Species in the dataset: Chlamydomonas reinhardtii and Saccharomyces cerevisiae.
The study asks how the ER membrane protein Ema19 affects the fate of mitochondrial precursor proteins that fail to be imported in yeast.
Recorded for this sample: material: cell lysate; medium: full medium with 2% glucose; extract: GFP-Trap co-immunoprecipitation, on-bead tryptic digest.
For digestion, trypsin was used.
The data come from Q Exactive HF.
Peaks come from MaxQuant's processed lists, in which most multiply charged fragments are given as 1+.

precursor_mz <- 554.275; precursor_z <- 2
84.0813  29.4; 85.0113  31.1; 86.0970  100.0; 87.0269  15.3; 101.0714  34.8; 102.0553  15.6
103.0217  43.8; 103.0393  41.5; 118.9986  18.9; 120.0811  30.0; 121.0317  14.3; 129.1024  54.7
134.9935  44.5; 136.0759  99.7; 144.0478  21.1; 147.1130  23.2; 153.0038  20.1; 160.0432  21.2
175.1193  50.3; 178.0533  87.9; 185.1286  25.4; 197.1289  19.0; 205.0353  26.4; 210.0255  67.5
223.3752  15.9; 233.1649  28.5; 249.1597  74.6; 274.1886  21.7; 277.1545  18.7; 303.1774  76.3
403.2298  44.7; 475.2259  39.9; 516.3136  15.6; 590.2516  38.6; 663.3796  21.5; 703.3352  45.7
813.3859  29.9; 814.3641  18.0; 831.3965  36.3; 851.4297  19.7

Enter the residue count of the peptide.
Its length is 9 residues.

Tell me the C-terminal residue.
R, that is, arginine.

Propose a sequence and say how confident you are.
LYQIDGDQR
Assignment confidence: almost certain, 99%

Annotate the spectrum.
  86.0970 imm(L/I)
  136.0759 imm(Y)
  303.1774 y2+
  249.1597 a2+
  175.1193 y1+
  703.3352 y6+
  475.2259 y4+
  590.2516 y5+
  831.3965 y7+
  101.0714 imm(Q)
  813.3859 y7-H2O+
  277.1545 b2+
  814.3641 y7-NH3+